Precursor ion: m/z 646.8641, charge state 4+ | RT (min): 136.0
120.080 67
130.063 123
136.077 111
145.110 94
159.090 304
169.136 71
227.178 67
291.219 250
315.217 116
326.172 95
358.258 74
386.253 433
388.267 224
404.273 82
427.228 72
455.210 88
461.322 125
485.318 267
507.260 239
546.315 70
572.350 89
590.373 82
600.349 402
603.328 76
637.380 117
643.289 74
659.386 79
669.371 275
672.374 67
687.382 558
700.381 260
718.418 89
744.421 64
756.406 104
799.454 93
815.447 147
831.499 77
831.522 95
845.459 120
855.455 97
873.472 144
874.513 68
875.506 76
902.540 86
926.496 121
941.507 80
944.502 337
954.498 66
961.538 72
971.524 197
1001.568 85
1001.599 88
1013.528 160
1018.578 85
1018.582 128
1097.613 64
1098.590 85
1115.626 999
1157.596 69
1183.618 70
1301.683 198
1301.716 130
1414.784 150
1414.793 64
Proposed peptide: [iTRAQ4plex]-VAAVDSWALLLGEPGSGK[iTRAQ4plex]EVAAR (near certain)
Formula: C110[13C]6H190N30[15N]2O34; Calculated mass: 2583.4264 Da; Precursor error: +0.3 ppm; Matched intensity: 56%; Bonds covered: 13 of 22; Precursor neutral mass: 2583.427 Da
Fragment assignments: {"intact tag": 145.110, "Imm-W": 159.090, "b2": 315.217, "a3": 358.258, "b3": 386.253, "b4": 485.318, "a5": 572.350, "b5": 600.349, "a6": 659.386, "b6-H2O": 669.371, "b6": 687.382, "a7": 845.459, "b7-H2O": 855.455, "b7": 873.472, "y7": 874.513, "b8-H2O": 926.496, "b8": 944.502, "y8": 961.538, "y9-NH3": 1001.568, "y9": 1018.578, "y10-H2O": 1097.613, "y10-NH3": 1098.590, "y10": 1115.626, "y12": 1301.683, "y13": 1414.784}

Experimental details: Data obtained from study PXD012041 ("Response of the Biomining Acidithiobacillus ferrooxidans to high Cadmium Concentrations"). The sample analysed here came from Acidithiobacillus ferrooxidans ATCC 53993. Experimental condition: strain: ATCC 53993; material: cells; itraq mix: control (114), adapted to 100 mM CdSO4 (115), 60 min shock in 75 mM CdSO4 (116). Proteolysis was carried out with trypsin. Mass spectrometer: TripleTOF 5600.